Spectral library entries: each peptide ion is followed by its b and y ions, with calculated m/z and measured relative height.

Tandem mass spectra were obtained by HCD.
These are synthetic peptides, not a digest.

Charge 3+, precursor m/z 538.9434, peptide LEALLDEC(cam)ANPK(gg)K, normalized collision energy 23
147.113 12 y1
243.134 49 b2
314.171 17 b3
389.251 6 y2
416.211 5 y6²⁺
427.255 9 b4
486.303 33 y3
540.339 8 b5
594.788 29 y9²⁺
600.346 25 y4
651.330 14 y10²⁺
655.366 5 b6
671.383 15 y5
686.848 100 y11²⁺
751.369 36 y12²⁺
784.409 7 b7
944.439 7 b8
960.457 6 y7
1075.484 8 y8

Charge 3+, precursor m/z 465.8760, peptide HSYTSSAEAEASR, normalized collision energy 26
175.119 15 y1
225.098 7 b2
231.619 2 y4²⁺
262.151 18 y2
267.138 8 y5²⁺
331.659 2 y6²⁺
333.188 55 y3
367.177 3 y7²⁺
367.659 2 b7²⁺
388.162 6 b3
432.180 9 b8²⁺
462.231 76 y4
467.699 4 b9²⁺
489.209 8 b4
533.268 100 y5
576.241 10 b5
662.310 48 y6
663.273 25 b6
733.348 11 y7
734.310 29 b7
820.380 2 y8
863.353 18 b8
934.390 4 b9

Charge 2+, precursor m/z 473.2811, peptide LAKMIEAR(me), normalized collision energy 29
185.128 10 b2
189.135 11 y1
260.172 21 y2
313.223 5 b3
343.699 5 b6²⁺
381.221 68 y6²⁺
389.214 19 y3
416.739 35 y7²⁺
444.264 17 b4
502.298 48 y4
633.339 100 y5
686.391 12 b6
761.434 30 y6
832.471 14 y7

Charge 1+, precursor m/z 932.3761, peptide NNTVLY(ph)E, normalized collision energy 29
229.093 7 b2
330.141 10 b3
429.209 33 b4
504.174 100 y3
542.293 29 b5
603.243 22 y4
785.323 18 b6

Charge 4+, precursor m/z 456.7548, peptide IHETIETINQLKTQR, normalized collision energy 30
175.119 12 y1
251.150 47 b2
266.664 2 y4²⁺
303.178 8 y2
323.206 3 y5²⁺
362.187 2 b6²⁺
380.193 33 b3
387.235 7 y6²⁺
404.225 49 y3
444.257 91 y7²⁺
481.241 93 b4
500.799 39 y8²⁺
532.320 40 y4
551.322 100 y9²⁺
594.325 26 b5
615.844 46 y10²⁺
645.404 35 y5
723.367 9 b6
773.463 17 y6
824.415 3 b7
887.506 38 y7
1000.590 3 y8

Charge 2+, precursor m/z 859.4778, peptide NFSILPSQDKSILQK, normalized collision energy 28
147.113 6 y1
262.119 16 b2
275.171 9 y2
349.151 22 b3
388.255 9 y3
462.235 16 b4
572.322 12 y10²⁺
575.319 9 b5
628.864 9 y11²⁺
685.406 6 y12²⁺
728.922 9 y13²⁺
1046.584 6 y9
1143.637 100 y10
1256.721 25 y11
1443.784 6 b13

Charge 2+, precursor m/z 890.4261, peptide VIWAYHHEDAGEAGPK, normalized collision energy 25
372.224 25 y4
470.276 50 b4
574.260 25 y11²⁺
629.325 50 y7
655.792 25 y12²⁺
691.310 50 y13²⁺
770.398 50 b6
784.350 100 y14²⁺
873.395 50 y9
1010.454 100 y10
1147.513 75 y11
1151.527 25 b9
1310.576 25 y12

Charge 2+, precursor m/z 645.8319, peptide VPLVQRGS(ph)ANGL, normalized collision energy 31
132.102 8 y1
189.123 28 y2
197.128 77 b2
303.166 7 y3
310.213 75 b3
409.281 20 b4
551.774 13 b10²⁺
580.285 15 b11²⁺
596.298 100 y11²⁺
693.441 13 b6
754.324 19 y7
882.383 23 y8
981.451 78 y9
1094.535 65 y10
1102.541 11 b10
1191.588 24 y11

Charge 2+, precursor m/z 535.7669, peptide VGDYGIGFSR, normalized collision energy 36
157.097 21 b2
175.119 16 y1
262.151 9 y2
272.124 49 b3
409.219 9 y3
466.241 70 y4
492.209 3 b5
579.325 23 y5
636.346 100 y6
799.410 71 y7
896.415 2 b9
914.437 30 y8
971.458 77 y9

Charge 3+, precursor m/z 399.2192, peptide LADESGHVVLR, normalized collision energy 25
175.119 5 y1
185.128 13 b2
288.203 4 y2
300.155 1 b3
312.203 7 y5²⁺
340.714 5 y6²⁺
384.230 20 y7²⁺
387.271 10 y3
448.751 15 y8²⁺
486.340 12 y4
506.265 91 y9²⁺
541.783 100 y10²⁺
623.399 6 y5
680.420 8 y6
767.452 12 y7
896.495 2 y8

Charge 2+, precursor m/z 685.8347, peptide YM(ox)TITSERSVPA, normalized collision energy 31
187.108 100 y2
311.106 33 b2
412.154 14 b3
525.238 4 b4
529.309 3 y5
543.250 7 b9²⁺
592.784 3 b10²⁺
626.285 2 b5
658.352 3 y6
745.384 15 y7
846.432 49 y8
959.516 15 y9
998.461 2 b8
1060.563 55 y10
1085.493 5 b9
1184.562 40 b10